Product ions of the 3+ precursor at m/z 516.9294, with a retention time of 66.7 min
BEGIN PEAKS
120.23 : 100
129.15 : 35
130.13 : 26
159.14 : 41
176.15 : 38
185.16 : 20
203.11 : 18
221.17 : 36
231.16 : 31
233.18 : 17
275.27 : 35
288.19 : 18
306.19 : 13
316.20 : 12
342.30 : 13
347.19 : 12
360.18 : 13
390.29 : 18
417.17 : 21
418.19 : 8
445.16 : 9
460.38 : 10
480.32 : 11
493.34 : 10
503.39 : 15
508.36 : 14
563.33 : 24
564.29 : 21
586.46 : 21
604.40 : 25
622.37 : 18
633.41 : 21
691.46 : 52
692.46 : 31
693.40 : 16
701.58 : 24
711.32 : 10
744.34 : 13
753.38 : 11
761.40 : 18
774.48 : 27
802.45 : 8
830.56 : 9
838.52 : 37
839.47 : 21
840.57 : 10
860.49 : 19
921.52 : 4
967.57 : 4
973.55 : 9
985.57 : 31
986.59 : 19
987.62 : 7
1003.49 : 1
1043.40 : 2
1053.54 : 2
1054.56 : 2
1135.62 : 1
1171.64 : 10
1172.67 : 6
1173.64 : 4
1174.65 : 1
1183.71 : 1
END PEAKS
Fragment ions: 120.23 is F immonium, 691.46 is y6, 159.14 is W immonium, 838.52 is y7, 221.17 is a2, 275.27 is y2, 129.15 is y1-H2O, 231.16 is b2-H2O or y6^3+, 985.57 is y8, 692.46 is y6 isotope, 604.40 is y5, 701.58 is y11^2+, 839.47 is y7 isotope, 586.46 is y9^2+, 986.59 is y8 isotope, 390.29 is y3, 503.39 is y4, 360.18 is b3-H2O, 493.34 is y8^2+, 711.32 is b5, 1171.64 is y9, 1172.67 is y9 isotope, 967.57 is y8-H2O
Peptide: FTEWFFSTIDKK (0.99)
Mods: none | Formula: C76H105N15O20 | Mass error: +0.2 ppm | Explained intensity: 55% | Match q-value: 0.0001 | Protein: Signal-induced proliferation-associated 1-like protein 2 (Sipa1l2, Q80TE4) | Observed mass: 1547.766 Da | Order taken from the database: T2-E3

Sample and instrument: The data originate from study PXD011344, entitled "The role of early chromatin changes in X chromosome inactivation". Organism of origin: Mus musculus. Digestion enzyme: trypsin. How were the spectra acquired? On Orbitrap Fusion, using HCD. MS2 resolution: low (0.5 m/z tolerance).